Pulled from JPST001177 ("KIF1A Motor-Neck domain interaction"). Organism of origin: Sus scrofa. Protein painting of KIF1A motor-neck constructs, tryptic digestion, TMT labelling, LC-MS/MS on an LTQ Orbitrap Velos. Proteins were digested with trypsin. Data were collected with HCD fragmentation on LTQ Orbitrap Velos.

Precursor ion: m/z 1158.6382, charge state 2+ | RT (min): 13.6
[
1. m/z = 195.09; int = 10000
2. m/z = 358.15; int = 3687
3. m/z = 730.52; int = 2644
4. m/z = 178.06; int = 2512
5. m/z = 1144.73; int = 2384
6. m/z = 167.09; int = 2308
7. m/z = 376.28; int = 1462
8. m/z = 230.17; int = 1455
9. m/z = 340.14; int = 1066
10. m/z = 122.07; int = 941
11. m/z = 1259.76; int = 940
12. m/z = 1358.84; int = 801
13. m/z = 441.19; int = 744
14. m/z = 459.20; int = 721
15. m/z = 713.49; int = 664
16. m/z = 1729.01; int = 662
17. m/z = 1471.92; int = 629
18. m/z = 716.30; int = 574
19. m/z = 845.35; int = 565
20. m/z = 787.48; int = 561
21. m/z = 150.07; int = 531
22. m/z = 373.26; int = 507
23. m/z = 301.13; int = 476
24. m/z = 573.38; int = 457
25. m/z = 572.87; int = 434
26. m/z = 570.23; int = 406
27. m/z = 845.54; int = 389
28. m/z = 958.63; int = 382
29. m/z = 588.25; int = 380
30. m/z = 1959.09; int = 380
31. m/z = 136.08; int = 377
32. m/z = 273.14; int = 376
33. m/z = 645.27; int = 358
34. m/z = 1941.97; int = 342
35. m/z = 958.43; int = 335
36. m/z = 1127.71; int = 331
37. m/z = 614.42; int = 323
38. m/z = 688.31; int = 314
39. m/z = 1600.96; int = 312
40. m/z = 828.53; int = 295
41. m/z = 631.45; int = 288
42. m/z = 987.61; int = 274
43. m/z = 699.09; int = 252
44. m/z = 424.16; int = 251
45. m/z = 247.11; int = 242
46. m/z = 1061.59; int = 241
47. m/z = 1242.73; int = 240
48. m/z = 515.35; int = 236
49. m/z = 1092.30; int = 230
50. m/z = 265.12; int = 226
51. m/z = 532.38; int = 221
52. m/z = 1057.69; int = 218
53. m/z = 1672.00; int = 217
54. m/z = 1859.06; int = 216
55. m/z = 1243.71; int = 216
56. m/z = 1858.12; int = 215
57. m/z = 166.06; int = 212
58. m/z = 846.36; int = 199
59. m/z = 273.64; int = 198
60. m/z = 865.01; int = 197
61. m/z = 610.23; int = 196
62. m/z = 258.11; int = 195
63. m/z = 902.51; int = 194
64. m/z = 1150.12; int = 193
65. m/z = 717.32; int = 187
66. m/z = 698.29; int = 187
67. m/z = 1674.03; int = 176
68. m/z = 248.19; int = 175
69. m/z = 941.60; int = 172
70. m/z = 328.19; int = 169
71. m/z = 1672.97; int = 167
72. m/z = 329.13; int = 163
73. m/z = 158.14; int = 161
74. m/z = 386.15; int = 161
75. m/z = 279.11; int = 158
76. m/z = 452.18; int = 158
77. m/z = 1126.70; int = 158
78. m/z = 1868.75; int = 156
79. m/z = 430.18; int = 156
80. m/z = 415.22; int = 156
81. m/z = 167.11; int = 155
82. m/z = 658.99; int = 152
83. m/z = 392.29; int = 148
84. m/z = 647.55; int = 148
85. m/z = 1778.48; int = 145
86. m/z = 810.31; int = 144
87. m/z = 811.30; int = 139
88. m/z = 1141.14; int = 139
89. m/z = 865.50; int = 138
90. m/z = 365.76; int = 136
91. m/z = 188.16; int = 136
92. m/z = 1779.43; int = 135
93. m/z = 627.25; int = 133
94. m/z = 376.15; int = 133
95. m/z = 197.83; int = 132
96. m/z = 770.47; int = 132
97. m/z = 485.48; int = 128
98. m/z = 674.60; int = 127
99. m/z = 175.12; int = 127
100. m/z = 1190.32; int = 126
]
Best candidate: GHYTEGAELVDSVLDVVRK[TMT6plex] (confidence 0.99)
PTMs: a TMT 6/10/11-plex tag on K19
Formula: C99[13C]4H167N26[15N]O33
Calculated monoisotopic mass: 2315.2324 Da
Matched intensity: 74%
Bond coverage: 17 of 18
Measured neutral mass: 2315.262 Da
What each peak is: {"Imm-Y": 136.08, "a2": 167.09, "b2": 195.09, "intact tag": 230.17, "int(YT-H2O)": 247.11, "int(EGA)": 258.11, "int(YT)": 265.12, "int(HY-CO)": 273.14, "int(HY)": 301.13, "int(LVD)": 328.19, "b3-H2O": 340.14, "b3": 358.15, "y1": 376.28, "int(LVDS)": 415.22, "b4-H2O": 441.19, "b4": 459.20, "y2-NH3": 515.35, "y2": 532.38, "b5-H2O": 570.23, "b5": 588.25, "y3-NH3": 614.42, "b6-H2O": 627.25, "y3": 631.45, "b6": 645.27, "a7": 688.31, "b7-H2O": 698.29, "y4-NH3": 713.49, "b7": 716.30, "y4": 730.52, "y5-NH3": 828.53, "b8": 845.35, "y5": 845.54, "y14 2+": 865.01, "y6-NH3": 941.60, "b9": 958.43, "y6": 958.63, "y7": 1057.69, "y17 2+": 1061.59, "y8-NH3": 1127.71, "y8": 1144.73, "precursor-NH3 2+": 1150.12, "y9-NH3": 1242.73, "y9": 1259.76, "y10": 1358.84, "y11": 1471.92, "y12": 1600.96, "y13": 1672.00, "y14": 1729.01}